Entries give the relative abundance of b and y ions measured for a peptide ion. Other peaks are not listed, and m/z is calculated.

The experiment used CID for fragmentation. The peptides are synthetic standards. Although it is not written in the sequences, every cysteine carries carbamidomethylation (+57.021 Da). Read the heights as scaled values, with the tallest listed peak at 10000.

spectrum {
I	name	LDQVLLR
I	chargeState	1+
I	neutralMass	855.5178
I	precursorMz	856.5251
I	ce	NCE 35
mass/charge	relative abundance	label
288.203	100	y2
357.177	300	b3
456.245	400	b4
500.355	100	y4
569.329	300	b5
628.414	10000	y5
682.413	100	b6
}

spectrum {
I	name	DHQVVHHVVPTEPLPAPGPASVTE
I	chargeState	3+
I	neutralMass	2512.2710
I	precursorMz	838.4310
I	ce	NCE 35
mass/charge	relative abundance	label
249.108	300	y2
435.209	100	y4
476.741	300	b8²⁺
526.275	800	b9²⁺
603.298	200	y6
625.325	100	b11²⁺
660.320	100	y7
689.847	1300	b12²⁺
757.373	3201	y8
794.915	5000	b14²⁺
878.960	10000	b16²⁺
925.463	1801	y10
927.487	300	b17²⁺
955.997	800	b18²⁺
1040.042	1100	b20²⁺
1051.543	1000	b9
1083.558	800	b21²⁺
1133.092	4199	b22²⁺
1135.599	700	y12
1183.616	300	b23²⁺
1378.686	100	b12
1462.742	200	y15
}

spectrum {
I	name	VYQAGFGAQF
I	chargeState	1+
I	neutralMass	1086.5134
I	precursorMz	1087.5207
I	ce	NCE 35
mass/charge	relative abundance	label
391.198	200	b3
462.235	200	b4
519.256	300	b5
569.272	1000	y5
626.293	2300	y6
666.325	3201	b6
697.330	2900	y7
723.346	1100	b7
794.383	6802	b8
825.389	2300	y8
922.442	10000	b9
988.452	200	y9
}

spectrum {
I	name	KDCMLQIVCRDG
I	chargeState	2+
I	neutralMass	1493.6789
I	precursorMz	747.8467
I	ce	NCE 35
mass/charge	relative abundance	label
244.129	500	b2
347.167	900	y3
360.179	200	y6²⁺
388.675	200	b6²⁺
404.160	400	b3
424.208	200	y7²⁺
445.217	300	b7²⁺
480.750	300	y8²⁺
494.751	200	b8²⁺
507.198	4700	y4
535.200	800	b4
546.270	300	y9²⁺
574.767	300	b9²⁺
606.266	7402	y5
626.286	300	y10²⁺
648.284	2600	b5
652.817	1801	b10²⁺
683.799	1100	y11²⁺
710.331	10000	b11²⁺
719.350	7700	y6
776.343	900	b6
847.409	6899	y7
889.427	2500	b7
960.493	4700	y8
988.495	2600	b8
1091.534	2400	y9
1148.526	800	b9
1251.564	3899	y10
1366.591	4399	y11
}

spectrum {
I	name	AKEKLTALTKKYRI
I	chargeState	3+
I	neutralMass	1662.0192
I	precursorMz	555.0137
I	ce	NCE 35
mass/charge	relative abundance	label
200.139	400	b2
329.182	300	b3
371.727	200	b7²⁺
404.756	600	y6²⁺
428.269	200	b8²⁺
451.266	100	y3
457.277	200	b4
461.298	200	y7²⁺
478.792	100	b9²⁺
496.816	400	y8²⁺
542.840	300	b10²⁺
547.340	300	y9²⁺
570.361	100	b5
603.882	1500	y10²⁺
667.930	2900	y11²⁺
671.409	100	b6
732.451	10000	y12²⁺
742.446	300	b7
796.498	100	y13²⁺
808.504	600	y6
855.530	1100	b8
921.588	100	y7
}

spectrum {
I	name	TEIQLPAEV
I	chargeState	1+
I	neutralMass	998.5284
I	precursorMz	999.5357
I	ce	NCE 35
mass/charge	relative abundance	label
344.182	400	b3
415.219	7002	y4
472.240	1200	b4
528.303	2300	y5
585.324	9302	b5
656.361	1200	y6
682.377	400	b6
753.414	1600	b7
769.445	1700	y7
882.457	10000	b8
}

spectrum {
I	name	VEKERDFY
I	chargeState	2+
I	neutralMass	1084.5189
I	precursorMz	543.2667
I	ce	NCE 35
mass/charge	relative abundance	label
182.081	500	y1
229.118	1500	b2
329.150	3201	y2
357.213	200	b3
379.196	1000	b6²⁺
429.211	10000	y6²⁺
444.177	500	y3
452.730	2800	b7²⁺
486.256	800	b4
493.733	3000	y7²⁺
600.278	1600	y4
642.357	400	b5
729.320	4099	y5
757.384	4299	b6
857.415	5400	y6
904.452	700	b7
986.458	500	y7
}

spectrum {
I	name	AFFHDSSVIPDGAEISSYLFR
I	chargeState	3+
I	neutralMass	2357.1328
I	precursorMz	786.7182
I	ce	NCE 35
mass/charge	relative abundance	label
322.187	1600	y2
435.271	1200	y3
446.203	200	b8²⁺
503.240	600	b4
507.766	100	y8²⁺
598.335	1899	y4
637.296	400	b12²⁺
672.815	1500	b13²⁺
677.836	9302	y12²⁺
685.367	3101	y5
705.299	200	b6
734.378	800	y13²⁺
737.336	3501	b14²⁺
772.399	5698	y6
793.878	200	b15²⁺
837.394	3301	b16²⁺
880.910	1200	b17²⁺
885.483	2600	y7
891.400	2400	b8
962.442	1801	b18²⁺
1004.484	10000	b9
1014.525	1400	y8
1018.984	5498	b19²⁺
1085.563	400	y9
1092.518	2000	b20²⁺
1142.584	300	y10
1216.563	100	b11
1257.611	200	y11
1344.622	200	b13
1354.664	1200	y12
1473.664	200	b14
}

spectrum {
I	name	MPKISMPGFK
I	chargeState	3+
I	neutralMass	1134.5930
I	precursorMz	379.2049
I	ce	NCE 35
mass/charge	relative abundance	label
224.631	2300	y4²⁺
294.181	200	y2
333.668	100	y6²⁺
344.680	1500	b6²⁺
351.203	800	y3
357.195	200	b3
448.255	3201	y4
454.257	400	y8²⁺
495.251	200	b9²⁺
502.784	10000	y9²⁺
557.312	300	b5
666.328	100	y6
688.352	600	b6
779.412	300	y7
}

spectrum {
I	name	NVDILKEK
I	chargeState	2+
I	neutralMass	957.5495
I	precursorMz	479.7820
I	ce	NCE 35
mass/charge	relative abundance	label
147.113	100	y1
214.119	1700	b2
276.155	300	y2
329.146	900	b3
373.226	200	y6²⁺
404.250	600	y3
422.761	1100	y7²⁺
442.230	500	b4
517.334	1200	y4
555.314	400	b5
630.419	1400	y5
745.445	10000	y6
812.451	600	b7
844.514	100	y7
}

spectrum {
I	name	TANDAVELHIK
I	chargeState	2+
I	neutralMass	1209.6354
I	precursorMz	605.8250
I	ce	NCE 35
mass/charge	relative abundance	label
173.092	143	b2
260.197	857	y2
287.135	286	b3
397.256	1857	y3
402.162	1571	b4
405.248	286	y7²⁺
462.761	286	y8²⁺
473.199	1000	b5
476.230	143	b9²⁺
510.340	3428	y4
519.783	10000	y9²⁺
532.772	571	b10²⁺
555.301	2571	y10²⁺
572.267	857	b6
639.382	7715	y5
701.310	571	b7
738.451	7285	y6
809.488	5000	y7
814.394	571	b8
924.515	3000	y8
951.453	1714	b9
1038.558	3713	y9
1064.537	1714	b10
}

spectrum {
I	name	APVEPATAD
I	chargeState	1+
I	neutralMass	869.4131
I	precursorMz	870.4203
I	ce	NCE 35
mass/charge	relative abundance	label
377.167	200	y4
397.208	1100	b4
474.219	10000	y5
494.261	200	b5
603.262	1899	y6
666.346	4199	b7
702.330	200	y7
799.383	1300	y8
}

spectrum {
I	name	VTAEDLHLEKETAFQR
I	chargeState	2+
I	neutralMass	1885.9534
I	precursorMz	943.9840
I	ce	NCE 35
mass/charge	relative abundance	label
401.203	200	b4
450.246	600	y3
504.753	100	b9²⁺
516.230	400	b5
521.283	800	y4
561.301	200	y9²⁺
622.331	2800	y5
629.831	1899	y10²⁺
686.373	4500	y11²⁺
719.365	100	b13²⁺
743.886	2000	y12²⁺
751.373	3401	y6
766.373	2600	b7
808.407	1000	y13²⁺
843.926	2500	y14²⁺
856.928	300	b15²⁺
879.457	9902	b8
894.450	1600	y15²⁺
1008.511	10000	y8
1121.595	7598	y9
1136.595	1200	b10
1258.654	5698	y10
1265.637	600	b11
1366.685	400	b12
1371.738	3501	y11
1437.722	600	b13
1486.765	600	y12
1584.790	500	b14
1615.807	200	y13
1686.845	200	y14
1712.849	700	b15
}